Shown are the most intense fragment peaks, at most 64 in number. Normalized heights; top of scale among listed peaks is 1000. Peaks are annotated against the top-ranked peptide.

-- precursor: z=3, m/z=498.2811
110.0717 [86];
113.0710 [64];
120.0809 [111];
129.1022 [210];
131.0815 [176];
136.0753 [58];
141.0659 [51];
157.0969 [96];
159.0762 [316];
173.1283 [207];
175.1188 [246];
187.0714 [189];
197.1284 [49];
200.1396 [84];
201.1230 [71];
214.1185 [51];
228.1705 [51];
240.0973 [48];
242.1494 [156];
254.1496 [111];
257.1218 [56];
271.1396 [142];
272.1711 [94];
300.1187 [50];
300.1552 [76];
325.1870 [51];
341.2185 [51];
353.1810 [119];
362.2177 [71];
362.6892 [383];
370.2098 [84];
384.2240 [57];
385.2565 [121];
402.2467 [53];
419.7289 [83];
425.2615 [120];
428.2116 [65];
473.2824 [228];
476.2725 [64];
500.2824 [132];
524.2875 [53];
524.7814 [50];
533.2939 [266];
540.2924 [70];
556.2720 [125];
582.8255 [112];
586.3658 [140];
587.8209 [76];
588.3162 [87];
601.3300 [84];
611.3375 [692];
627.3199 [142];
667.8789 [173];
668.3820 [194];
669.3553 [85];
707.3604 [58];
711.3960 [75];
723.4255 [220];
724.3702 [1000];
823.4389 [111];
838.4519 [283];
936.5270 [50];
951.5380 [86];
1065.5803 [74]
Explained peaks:
* 175.1188 = y1
* 402.2467 = y3
* 473.2824 = y4
* 586.3658 = y5
* 723.4255 = y6
* 362.2177 = y6++
* 838.4519 = y7
* 419.7289 = y7++
* 951.5380 = y8
* 476.2725 = y8++
* 1065.5803 = y9
* 533.2939 = y9++
* 582.8255 = y10++
* 611.3375 = y11++
* 667.8789 = y12++
* 711.3960 = y13++
* 159.0762 = b2
* 524.7814 = y9-NH3++
* 141.0659 = b2-H2O
* 254.1496 = b3-H2O
* 524.2875 = b6-H2O
* 131.0815 = a2
* 129.1022 = internal GV-CO
* 157.0969 = internal GV
* 173.1283 = internal SL-CO
* 201.1230 = internal SL
* 214.1185 = internal VN
* 271.1396 = internal GVN
* 384.2240 = internal LGVN
* 110.0717 = imm. H
* 668.3820 = y12++ M+1
Assignment: ASLGVNIDHIANIR, high
Elemental formula: C64H109N21O20 | Theoretical neutral mass: 1491.8158 Da | Share of listed intensity explained: 54% | Cleavages seen: 12 of 13 | Measured neutral mass: 1491.821 Da | Order not shown by the fragments: N12-I13
Probably co-isolated: DALQQLVPSDLHR (3+), giving b2 187.0714, b3 300.1552, y3 425.2615, b4 428.2116, y4 540.2924, b5 556.2720, y5 627.3199, b6 669.3553, y6 724.3702, y7 823.4389, y8 936.5270

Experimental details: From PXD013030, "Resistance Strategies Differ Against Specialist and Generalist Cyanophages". Experimental condition: organism: Synechococcus; treatment: cyanophage infection. The protein sample was treated with trypsin for digestion. The fragmentation method was HCD, and the measurements were made on Q Exactive.